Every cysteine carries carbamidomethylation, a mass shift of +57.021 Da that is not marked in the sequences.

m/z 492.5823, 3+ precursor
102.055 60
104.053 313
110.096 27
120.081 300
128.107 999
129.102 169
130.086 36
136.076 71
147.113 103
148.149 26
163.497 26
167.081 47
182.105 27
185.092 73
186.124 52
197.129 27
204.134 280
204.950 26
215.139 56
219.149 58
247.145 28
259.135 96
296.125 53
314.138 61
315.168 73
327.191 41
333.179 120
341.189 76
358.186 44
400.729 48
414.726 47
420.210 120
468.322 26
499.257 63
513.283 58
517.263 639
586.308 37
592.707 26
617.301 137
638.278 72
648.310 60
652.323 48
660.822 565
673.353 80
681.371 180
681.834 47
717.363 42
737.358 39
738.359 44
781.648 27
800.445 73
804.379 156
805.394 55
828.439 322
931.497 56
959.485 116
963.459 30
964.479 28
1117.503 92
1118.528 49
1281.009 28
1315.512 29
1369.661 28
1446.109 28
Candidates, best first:
#1 (ac)-LSNRPAFMPSEGK (50%)
#2 (ac)-ISNRPAFMPSEGK (50%)
Neutral mass: 1474.725 Da
Labelled peaks (first sequence):
128.107	a1
517.263	y5
660.822	y12^2
828.439	b7
104.053	M immonium
120.081	F immonium
204.134	y2
681.371	b6
129.102	y1-H2O
617.301	y11^2
333.179	y3
420.210	y4
959.485	b8
147.113	y1
259.135	y5^2
341.189	b6^2
800.445	a7
185.092	int PS
315.168	y3-H2O
499.257	y5-H2O
314.138	int PSE
648.310	y6
102.055	E immonium
513.283	b4
215.139	a2
296.125	int PSE-H2O
186.124	y2-H2O
414.726	b7^2
167.081	int PS-H2O
358.186	int SNR
130.086	y1-NH3
963.459	y9

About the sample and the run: This one is from Homo sapiens. The proteins underwent trypsin digestion. Acquired with HCD fragmentation.